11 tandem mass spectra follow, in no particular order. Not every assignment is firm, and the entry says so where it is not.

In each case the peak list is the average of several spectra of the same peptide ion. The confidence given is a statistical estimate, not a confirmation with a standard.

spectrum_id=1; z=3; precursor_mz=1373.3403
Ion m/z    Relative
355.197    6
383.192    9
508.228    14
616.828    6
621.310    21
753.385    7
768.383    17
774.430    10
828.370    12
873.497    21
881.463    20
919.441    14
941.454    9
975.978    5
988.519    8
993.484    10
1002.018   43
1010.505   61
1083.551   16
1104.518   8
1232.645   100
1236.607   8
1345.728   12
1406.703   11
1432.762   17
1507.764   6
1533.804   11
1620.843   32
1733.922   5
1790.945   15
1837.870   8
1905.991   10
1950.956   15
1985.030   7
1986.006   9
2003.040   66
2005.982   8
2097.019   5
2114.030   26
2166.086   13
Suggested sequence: N(deam)QHQIFLEPEGLTSN(deam)EIYPN(deam)GISTSLPFDVQMQIVR
Est. probability: 85%
Other contenders: none
Chemical formula: C183H281N45O61S; Explained intensity: 58%; Species: Escherichia coli
Peaks accounted for: 383.192 int(PN(deam)GI) | 616.828 y10²⁺ | 774.430 y6 | 873.497 y7 | 988.519 y8 | 993.484 b8-H2O | 1002.018 y18²⁺ | 1083.551 y19²⁺ | 1232.645 y10 | 1345.728 y11 | 1432.762 y12 | 1533.804 y13 | 1620.843 y14 | 1733.922 y15 | 1790.945 y16 | 1985.030 y18-H2O | 1986.006 y18-NH3 | 2003.040 y18 | 2166.086 y19

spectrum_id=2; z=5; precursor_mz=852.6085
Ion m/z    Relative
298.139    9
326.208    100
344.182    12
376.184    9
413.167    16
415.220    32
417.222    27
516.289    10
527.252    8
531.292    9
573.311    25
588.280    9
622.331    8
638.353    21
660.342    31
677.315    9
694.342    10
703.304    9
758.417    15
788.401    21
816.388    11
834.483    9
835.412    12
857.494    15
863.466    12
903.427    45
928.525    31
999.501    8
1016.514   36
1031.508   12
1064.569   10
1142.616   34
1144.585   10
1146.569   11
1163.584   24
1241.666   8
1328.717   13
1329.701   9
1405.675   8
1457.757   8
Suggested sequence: NASLGEMITNLSGMGVSVPNGFATTADAFNQFLDQSGVNQR
Est. probability: 90%
Other contenders: none
Chemical formula: C181H284N52O63S2; Explained intensity: 42%; Species: Escherichia coli
Peaks accounted for: 376.184 int(FLD) | 417.222 y3 | 516.289 y4 | 573.311 y5 | 588.280 int(PNGFAT) | 660.342 y6 | 694.342 y12-H2O²⁺ | 703.304 b7 | 788.401 y7 | 816.388 b8 | 903.427 y8 | 999.501 y9-NH3 | 1016.514 y9 | 1144.585 b11 | 1146.569 y10-NH3 | 1163.584 y10 | 1405.675 y12

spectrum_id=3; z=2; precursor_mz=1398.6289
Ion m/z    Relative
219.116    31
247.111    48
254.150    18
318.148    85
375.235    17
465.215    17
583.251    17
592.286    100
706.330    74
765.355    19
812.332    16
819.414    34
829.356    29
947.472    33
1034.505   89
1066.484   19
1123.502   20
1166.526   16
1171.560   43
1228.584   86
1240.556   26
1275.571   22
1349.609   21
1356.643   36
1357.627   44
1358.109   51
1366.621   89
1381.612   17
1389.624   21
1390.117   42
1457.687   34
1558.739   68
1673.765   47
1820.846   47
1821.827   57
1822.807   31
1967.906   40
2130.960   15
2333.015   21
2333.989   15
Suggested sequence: M(ox)VAFSNYFFDTTQGHSQINGC(cam)TVR
Est. probability: 99%
Other contenders: none
Chemical formula: C121H178N34O39S2; Explained intensity: 87%; Species: Escherichia coli
Peaks accounted for: 219.116 a2 | 247.111 b2 | 254.150 b3-CH4SO | 318.148 b3 | 375.235 y3 | 465.215 b4 | 592.286 y5 | 706.330 y6 | 765.355 b7-CH4SO | 812.332 b7-NH3 | 819.414 y7 | 829.356 b7 | 947.472 y8 | 1034.505 y9 | 1166.526 y20²⁺ | 1171.560 y10 | 1228.584 y11 | 1275.571 y22²⁺ | 1356.643 y12 | 1357.627 y12 13C | 1366.621 parent-CH4SO²⁺ | 1389.624 parent-H2O²⁺ | 1390.117 parent-NH3²⁺ | 1457.687 y13 | 1558.739 y14 | 1673.765 y15 | 1820.846 y16 | 1821.827 y16 13C | 1822.807 y16 13C2 | 1967.906 y17 | 2130.960 y18

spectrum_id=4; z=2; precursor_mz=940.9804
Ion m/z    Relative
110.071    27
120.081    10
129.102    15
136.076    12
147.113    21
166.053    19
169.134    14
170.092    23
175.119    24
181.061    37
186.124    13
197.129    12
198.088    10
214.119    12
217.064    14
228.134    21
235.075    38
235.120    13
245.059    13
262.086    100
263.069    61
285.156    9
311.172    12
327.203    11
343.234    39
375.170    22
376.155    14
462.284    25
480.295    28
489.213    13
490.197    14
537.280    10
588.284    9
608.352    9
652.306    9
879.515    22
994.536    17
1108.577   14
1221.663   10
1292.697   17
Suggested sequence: NM(ox)IN(deam)VALNN(deam)GTLQHPVK
Est. probability: 80%
Other contenders: N(deam)M(ox)INVALNN(deam)GTLQHPVK - 15%
Species: Escherichia coli
Peaks accounted for for the leading candidate: 110.071 immonium H | 129.102 y1-H2O | 147.113 y1 | 169.134 int(PV-CO) | 197.129 int(PV) | 198.088 b2-CH4SO | 228.134 int(LN) | 235.120 int(HP) | 245.059 b2-NH3 | 262.086 b2 | 311.172 b3-CH4SO | 343.234 y3 | 375.170 b3 | 376.155 int(M(ox)IN(deam)) | 462.284 y4-H2O | 480.295 y4 | 490.197 b4 | 608.352 y5 | 994.536 y9 | 1108.577 y10 | 1221.663 y11 | 1292.697 y12

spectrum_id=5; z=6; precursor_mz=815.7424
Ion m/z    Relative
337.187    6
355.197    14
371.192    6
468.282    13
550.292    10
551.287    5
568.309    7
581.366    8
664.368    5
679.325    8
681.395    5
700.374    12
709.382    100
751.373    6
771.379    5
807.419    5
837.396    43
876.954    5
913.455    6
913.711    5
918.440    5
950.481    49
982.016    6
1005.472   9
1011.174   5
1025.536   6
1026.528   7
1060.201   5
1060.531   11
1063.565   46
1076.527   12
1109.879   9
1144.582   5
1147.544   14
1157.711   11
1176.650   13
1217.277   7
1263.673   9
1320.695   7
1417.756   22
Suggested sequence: NVAQEYLN(deam)GHIPGAVFFDIEALSDHTSPLPHMLPRPETFAVAMR
Est. probability: 55%
Other contenders: none
Peaks accounted for: 751.373 y13-NH3²⁺ | 876.954 y15²⁺ | 982.016 y17²⁺ | 1011.174 y27³⁺ | 1025.536 y18²⁺ | 1060.201 y28³⁺ | 1060.531 y28³⁺ 13C | 1144.582 y20²⁺ | 1217.277 y33³⁺

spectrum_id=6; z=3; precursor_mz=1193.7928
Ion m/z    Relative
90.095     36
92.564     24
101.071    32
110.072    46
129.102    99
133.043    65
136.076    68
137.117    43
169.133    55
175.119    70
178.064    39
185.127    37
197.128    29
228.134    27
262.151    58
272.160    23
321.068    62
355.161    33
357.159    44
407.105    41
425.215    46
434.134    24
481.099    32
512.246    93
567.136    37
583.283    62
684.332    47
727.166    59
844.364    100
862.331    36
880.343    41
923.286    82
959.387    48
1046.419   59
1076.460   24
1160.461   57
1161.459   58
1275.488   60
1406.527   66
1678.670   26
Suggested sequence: (ac)-MSKC(cam)SADETPVCCCMDVGTIMDNSDC(cam)TASYSR
Est. probability: 55%
Other contenders: MSK(ac)C(cam)SADETPVCCCMDVGTIMDNSDC(cam)TASYSR - 30%
Species: Escherichia coli
Peaks accounted for for the leading candidate: 133.043 immonium C(cam) | 136.076 immonium Y | 169.133 int(PV-CO) | 175.119 y1 | 197.128 int(PV) | 262.151 y2 | 272.160 int(GTI) | 425.215 y3 | 434.134 int(C(cam)SAD) | 512.246 y4 | 583.283 y5 | 684.332 y6 | 844.364 y7 | 959.387 y8 | 1046.419 y9 | 1160.461 y10 | 1161.459 y10 13C | 1275.488 y11 | 1406.527 y12

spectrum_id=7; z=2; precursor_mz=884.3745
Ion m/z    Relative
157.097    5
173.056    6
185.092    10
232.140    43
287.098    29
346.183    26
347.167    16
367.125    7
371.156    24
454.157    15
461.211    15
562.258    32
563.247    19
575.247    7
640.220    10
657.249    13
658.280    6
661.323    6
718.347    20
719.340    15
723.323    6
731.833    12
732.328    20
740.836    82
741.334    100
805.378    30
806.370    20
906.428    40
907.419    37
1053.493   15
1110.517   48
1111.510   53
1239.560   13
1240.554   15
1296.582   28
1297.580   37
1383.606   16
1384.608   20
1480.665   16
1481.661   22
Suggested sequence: N(deam)GN(deam)PSGEGFTSGVTNN(deam)GR
Est. probability: 95%
Other contenders: none
Chemical formula: C70H106N22O32; Explained intensity: 93%; Species: Escherichia coli
Peaks accounted for: 157.097 int(GV) | 173.056 b2 | 185.092 int(PS) | 232.140 y2 | 287.098 int(NN(deam)G) | 347.167 y3 | 367.125 b4-H2O | 371.156 int(PSGE) | 454.157 b5-H2O | 461.211 y4 | 562.258 y5 | 575.247 int(PSGEGF) | 640.220 b7-H2O | 661.323 y6 | 718.347 y7 | 719.340 y7 13C | 731.833 y15-H2O²⁺ | 732.328 y15-NH3²⁺ | 740.836 y15²⁺ | 741.334 y15²⁺ 13C | 805.378 y8 | 806.370 y8 13C | 906.428 y9 | 907.419 y9 13C | 1053.493 y10 | 1110.517 y11 | 1111.510 y11 13C | 1239.560 y12 | 1240.554 y12 13C | 1296.582 y13 | 1297.580 y13 13C | 1383.606 y14 | 1384.608 y14 13C | 1480.665 y15 | 1481.661 y15 13C

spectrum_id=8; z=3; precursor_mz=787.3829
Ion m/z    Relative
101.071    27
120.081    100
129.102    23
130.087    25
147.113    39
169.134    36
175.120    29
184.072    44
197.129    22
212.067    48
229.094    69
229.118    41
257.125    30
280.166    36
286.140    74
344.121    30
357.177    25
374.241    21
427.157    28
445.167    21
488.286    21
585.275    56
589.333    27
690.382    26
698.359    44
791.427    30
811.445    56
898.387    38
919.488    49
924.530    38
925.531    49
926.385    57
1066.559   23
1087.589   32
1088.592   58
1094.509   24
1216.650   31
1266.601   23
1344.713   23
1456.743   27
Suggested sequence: NNDTVTTSAPVTAFGATTTNNIK and a sodium ion in place of a proton (+21.982 Da), position not fixed by the fragments
Est. probability: 90%
Other contenders: none
Species: Escherichia coli
Peaks accounted for: 120.081 immonium F | 129.102 y1-H2O | 130.087 y1-NH3 | 147.113 y1 | 212.067 b2-NH3 | 229.094 b2 | 357.177 int(TSAP) | 374.241 y3 | 488.286 y4 | 589.333 y5 | 690.382 y6 | 791.427 y7 | 898.387 a9 | 919.488 y9 | 926.385 b9 | 1066.559 y10

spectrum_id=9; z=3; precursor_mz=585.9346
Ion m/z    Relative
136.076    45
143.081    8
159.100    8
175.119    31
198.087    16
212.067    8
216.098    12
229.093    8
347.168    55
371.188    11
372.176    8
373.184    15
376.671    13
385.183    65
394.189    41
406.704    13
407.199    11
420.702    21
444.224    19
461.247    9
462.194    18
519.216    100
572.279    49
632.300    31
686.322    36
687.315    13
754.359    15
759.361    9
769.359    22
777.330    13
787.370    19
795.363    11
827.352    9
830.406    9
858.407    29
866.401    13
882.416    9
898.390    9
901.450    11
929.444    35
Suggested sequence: N(deam)N(deam)SLSQEVQN(deam)AQHQR
Est. probability: 60%
Other contenders: none
Peaks accounted for: 175.119 y1 | 754.359 y6 | 882.416 y7

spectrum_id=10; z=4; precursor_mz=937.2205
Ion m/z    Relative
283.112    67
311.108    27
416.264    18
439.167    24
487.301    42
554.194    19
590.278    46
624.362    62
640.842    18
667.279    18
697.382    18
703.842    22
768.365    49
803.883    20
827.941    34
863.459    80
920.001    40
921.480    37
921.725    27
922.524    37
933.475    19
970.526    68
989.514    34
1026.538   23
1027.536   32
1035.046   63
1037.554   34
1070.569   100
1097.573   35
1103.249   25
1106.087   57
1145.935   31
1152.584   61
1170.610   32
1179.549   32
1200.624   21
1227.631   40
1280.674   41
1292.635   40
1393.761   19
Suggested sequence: M(ox)YQDLIRNELNEAAETLANFLKDDANIHAIQR
Est. probability: 99%
Other contenders: none
Chemical formula: C161H257N47O54S; Explained intensity: 91%; Species: Escherichia coli
Peaks accounted for: 283.112 a2 | 311.108 b2 | 416.264 y3 | 439.167 b3 | 487.301 y4 | 554.194 b4 | 590.278 b9²⁺ | 624.362 y5 | 640.842 y11²⁺ | 667.279 b5 | 697.382 y12²⁺ | 703.842 b11²⁺ | 768.365 b12²⁺ | 803.883 b13²⁺ | 827.941 y14²⁺ | 863.459 y15²⁺ | 920.001 y16²⁺ | 922.524 y8 | 970.526 y17²⁺ | 989.514 y26³⁺ | 1026.538 y18-NH3²⁺ | 1035.046 y18²⁺ | 1037.554 y9 | 1070.569 y19²⁺ | 1097.573 y20-NH3²⁺ | 1103.249 y29³⁺ | 1106.087 y20²⁺ | 1145.935 y30³⁺ | 1152.584 y10 | 1170.610 y21²⁺ | 1179.549 b9 | 1227.631 y22²⁺ | 1280.674 y11 | 1292.635 b10 | 1393.761 y12

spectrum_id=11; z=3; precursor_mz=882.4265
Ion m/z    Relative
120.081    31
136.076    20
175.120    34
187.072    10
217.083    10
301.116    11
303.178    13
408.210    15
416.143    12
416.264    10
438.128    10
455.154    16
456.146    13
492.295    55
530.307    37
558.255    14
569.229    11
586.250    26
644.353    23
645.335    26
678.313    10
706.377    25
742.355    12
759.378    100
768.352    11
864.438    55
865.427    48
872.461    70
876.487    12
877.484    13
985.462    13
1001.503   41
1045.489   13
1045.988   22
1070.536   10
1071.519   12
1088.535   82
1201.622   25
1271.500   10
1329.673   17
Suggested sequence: N(deam)ANDGISLAQTTEGALSEINN(deam)NLQR
Est. probability: 65%
Other contenders: N(deam)ANDGISLAQTTEGALSEIN(deam)NNLQR - 15%; NAN(deam)DGISLAQTTEGALSEINN(deam)NLQR - 15%
Peaks accounted for for the leading candidate: 175.120 y1 | 187.072 b2 | 217.083 int(SE) | 301.116 b3 | 303.178 y2 | 416.143 b4 | 416.264 y3 | 455.154 b5-H2O | 530.307 y4 | 558.255 a6 | 586.250 b6 | 645.335 y5 | 742.355 y6-NH3 | 759.378 y6 | 768.352 b8-H2O | 872.461 y7 | 985.462 b10 | 1001.503 y8 | 1070.536 y9-H2O | 1071.519 y9-NH3 | 1088.535 y9 | 1201.622 y10 | 1329.673 y12

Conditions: The sample comes from Escherichia coli. The technique used to fragment the peptides was HCD.